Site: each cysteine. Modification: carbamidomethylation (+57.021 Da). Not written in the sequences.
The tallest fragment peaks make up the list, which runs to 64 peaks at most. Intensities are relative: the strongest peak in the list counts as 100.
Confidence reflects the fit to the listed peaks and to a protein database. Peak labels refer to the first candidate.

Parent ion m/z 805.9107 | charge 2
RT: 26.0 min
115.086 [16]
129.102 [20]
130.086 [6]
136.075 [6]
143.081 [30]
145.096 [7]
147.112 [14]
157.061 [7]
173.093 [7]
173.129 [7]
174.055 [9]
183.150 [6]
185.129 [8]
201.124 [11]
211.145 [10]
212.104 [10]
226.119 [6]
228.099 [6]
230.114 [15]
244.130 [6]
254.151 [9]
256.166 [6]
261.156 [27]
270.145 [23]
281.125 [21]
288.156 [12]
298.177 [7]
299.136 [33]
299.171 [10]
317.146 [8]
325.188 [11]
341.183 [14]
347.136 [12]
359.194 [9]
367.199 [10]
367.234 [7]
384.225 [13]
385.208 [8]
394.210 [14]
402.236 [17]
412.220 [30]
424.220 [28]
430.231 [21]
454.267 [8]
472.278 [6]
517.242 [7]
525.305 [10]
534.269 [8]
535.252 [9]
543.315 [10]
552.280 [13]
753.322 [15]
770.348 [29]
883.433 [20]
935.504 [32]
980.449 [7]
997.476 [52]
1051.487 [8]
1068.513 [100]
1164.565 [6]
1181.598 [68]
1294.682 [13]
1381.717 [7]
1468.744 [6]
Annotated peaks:
1068.513: y8
1181.598: y9
997.476: y7
299.136: b4-H2O
143.081: b2
412.220: b5-H2O
770.348: y5
424.220: y3
261.156: y2
270.145: SSL-H2O internal
430.231: b5
883.433: y6
129.102: y1-H2O
402.236: a5
115.086: a2
753.322: y5-NH3
230.114: b3
147.112: y1
1294.682: y10
552.280: y4
347.136: W(diox)Q internal
288.156: SSL internal
201.124: SL internal
299.171: LAN internal
525.305: b6-H2O
543.315: b6
212.104: b3-H2O
359.194: ASSL internal
535.252: y4-NH3
185.129: LA internal
317.146: b4
1051.487: y8-NH3
534.269: y4-H2O
173.129: SL-CO internal
517.242: ANLW(diox) internal
980.449: y7-NH3
1381.717: y11
244.130: y2-NH3
130.086: y1-NH3
1164.565: y9-NH3
136.075: imm Y
1468.744: y12
Best hit: AASSLLANLW(diox)QYNK (fairly confident)
Molecular formula: C72H111N19O23
Matched intensity: 77%
Source protein: Plakophilin-3 (PKP3, Q9Y446)
Protein positions: 766-779

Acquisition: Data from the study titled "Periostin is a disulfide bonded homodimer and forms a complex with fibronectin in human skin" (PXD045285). The sample derives from Homo sapiens. The protease here was trypsin. For these measurements the instrument was Orbitrap Eclipse and fragmentation was done by HCD.